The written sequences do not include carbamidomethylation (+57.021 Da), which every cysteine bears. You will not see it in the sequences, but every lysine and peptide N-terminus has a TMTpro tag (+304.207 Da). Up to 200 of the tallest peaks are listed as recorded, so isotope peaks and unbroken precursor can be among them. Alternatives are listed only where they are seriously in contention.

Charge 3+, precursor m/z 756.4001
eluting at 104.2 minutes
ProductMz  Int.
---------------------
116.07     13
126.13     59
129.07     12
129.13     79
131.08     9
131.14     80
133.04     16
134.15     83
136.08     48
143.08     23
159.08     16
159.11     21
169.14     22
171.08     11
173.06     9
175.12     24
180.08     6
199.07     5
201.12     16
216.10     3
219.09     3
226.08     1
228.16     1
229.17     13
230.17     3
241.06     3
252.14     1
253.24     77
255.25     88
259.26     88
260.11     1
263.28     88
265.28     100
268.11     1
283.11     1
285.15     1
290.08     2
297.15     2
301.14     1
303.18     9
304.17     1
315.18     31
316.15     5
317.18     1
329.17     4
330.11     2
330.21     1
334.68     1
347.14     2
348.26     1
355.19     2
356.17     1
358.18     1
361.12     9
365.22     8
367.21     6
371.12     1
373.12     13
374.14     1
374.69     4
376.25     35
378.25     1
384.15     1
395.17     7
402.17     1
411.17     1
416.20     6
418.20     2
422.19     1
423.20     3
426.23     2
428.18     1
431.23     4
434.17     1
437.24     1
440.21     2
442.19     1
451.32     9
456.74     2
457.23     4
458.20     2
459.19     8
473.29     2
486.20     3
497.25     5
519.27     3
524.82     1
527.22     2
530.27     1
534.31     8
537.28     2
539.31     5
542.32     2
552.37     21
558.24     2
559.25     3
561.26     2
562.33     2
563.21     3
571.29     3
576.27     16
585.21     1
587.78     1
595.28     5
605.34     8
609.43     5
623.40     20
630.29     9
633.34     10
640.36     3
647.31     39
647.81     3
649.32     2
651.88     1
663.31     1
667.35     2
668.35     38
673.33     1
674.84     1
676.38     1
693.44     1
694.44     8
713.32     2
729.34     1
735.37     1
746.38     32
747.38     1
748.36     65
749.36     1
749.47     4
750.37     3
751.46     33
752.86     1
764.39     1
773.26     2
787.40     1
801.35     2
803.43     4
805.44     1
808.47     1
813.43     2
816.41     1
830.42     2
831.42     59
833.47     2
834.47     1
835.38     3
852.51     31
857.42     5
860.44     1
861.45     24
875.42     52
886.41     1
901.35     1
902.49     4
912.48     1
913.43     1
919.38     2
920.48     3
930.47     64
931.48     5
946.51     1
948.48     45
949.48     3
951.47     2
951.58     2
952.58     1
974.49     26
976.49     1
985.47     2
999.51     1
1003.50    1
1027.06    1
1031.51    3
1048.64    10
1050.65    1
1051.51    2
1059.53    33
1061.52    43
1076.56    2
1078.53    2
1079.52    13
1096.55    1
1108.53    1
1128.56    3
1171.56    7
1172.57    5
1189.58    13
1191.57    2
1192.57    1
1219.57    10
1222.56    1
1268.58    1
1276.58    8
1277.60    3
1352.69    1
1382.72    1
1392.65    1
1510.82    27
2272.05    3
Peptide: AYEYVECPVTGAATK - very high
Modifications: only the fixed ones
Elemental formula: C89[13C]14H161N19[15N]4O31S
Theoretical neutral mass: 2266.1801 Da
Mass error: -0.7 ppm
Bond coverage: 13 of 14
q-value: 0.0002
Precursor neutral mass: 2266.178 Da
Order taken from the database: V5-E6
Fragment ions: 134.15 (reporter), 131.14 (reporter), 129.13 (reporter), 126.13 (reporter), 831.42 (b4), 136.08 (imm. Y), 668.35 (b3), 376.25 (b1), 1059.53 (b6), 751.46 (y5), 852.51 (y6), 552.37 (y2), 623.40 (y3), 133.04 (imm. C(cam)), 1048.64 (y8), 1219.57 (b7), 451.32 (y1), 694.44 (y4), 539.31 (b2), 803.43 (a4), 486.20 (VECP internal), 640.36 (a3), 355.19 (PVTG internal), 951.58 (y7), 426.23 (PVTGA internal), 1191.57 (a7), 952.58 (y7 13C), 524.82 (y8²⁺), 912.48 (b5-H2O), 348.26 (a1), 1192.57 (a7 13C)

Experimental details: Sample origin: Cricetulus griseus. Sample details: run type: fraction series; strain: CHO-K1 GS; material: cells; extract: tryptic peptides, high pH reversed-phase fraction; fraction: fraction 2. Protein cleavage by trypsin. Tandem mass spectra were obtained on timsTOF Pro.